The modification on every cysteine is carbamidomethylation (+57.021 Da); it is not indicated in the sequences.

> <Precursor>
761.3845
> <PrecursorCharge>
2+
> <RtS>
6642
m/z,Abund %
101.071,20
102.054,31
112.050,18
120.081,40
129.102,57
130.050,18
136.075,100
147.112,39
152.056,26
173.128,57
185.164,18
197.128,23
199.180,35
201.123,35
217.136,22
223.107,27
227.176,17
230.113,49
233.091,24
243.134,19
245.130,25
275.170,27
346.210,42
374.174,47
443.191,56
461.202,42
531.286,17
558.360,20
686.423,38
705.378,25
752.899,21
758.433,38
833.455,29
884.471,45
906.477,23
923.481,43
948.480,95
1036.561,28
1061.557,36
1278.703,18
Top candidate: [Gln->pyro-Glu]-QVYSLDM[Oxidation]GALVAGAK
Estimated confidence: firm
PTMs: cyclisation to pyroglutamate on the N-terminus and oxidation on M7; Formula: C67H108N16O22S; Share of listed intensity explained: 50%; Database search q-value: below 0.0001; Order not shown by the fragments: Q1-Y3, G8-A9, L10-V11, G13-A14
Fragment ions: 101.071 = immonium Q, 129.102 = y1-H2O, 136.075 = immonium Y, 147.112 = y1, 201.123 = y2-NH3, 275.170 = y3, 346.210 = y4, 374.174 = b3, 443.191 = b4-H2O, 461.202 = b4, 531.286 = y11^2+, 558.360 = y6, 686.423 = y8, 833.455 = y9, 948.480 = y10, 1061.557 = y11

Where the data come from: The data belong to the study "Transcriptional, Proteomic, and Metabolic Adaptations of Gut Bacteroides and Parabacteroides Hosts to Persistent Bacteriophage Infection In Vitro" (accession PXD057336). Protein digestion was performed with trypsin. Instrument used: Orbitrap Exploris 480. Fragmentation used: HCD.